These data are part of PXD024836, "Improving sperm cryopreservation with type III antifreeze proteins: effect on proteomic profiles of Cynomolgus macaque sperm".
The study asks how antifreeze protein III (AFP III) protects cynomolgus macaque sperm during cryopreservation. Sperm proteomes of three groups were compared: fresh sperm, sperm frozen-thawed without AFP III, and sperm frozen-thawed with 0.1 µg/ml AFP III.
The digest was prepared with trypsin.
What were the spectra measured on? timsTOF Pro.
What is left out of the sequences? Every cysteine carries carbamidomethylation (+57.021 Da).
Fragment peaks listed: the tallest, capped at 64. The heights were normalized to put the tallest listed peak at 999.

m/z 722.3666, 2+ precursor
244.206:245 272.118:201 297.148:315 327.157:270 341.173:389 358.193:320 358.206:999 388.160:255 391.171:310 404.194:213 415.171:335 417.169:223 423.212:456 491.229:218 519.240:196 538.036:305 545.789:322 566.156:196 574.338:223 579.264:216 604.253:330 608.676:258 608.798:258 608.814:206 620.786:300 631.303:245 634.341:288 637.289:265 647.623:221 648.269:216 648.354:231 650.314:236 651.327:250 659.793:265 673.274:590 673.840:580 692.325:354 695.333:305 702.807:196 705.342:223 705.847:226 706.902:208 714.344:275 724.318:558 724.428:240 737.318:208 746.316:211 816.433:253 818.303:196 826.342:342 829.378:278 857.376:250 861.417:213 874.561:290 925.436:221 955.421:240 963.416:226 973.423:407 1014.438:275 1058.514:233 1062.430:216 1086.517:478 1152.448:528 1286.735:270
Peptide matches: unassigned
Precursor neutral mass: 1442.719 Da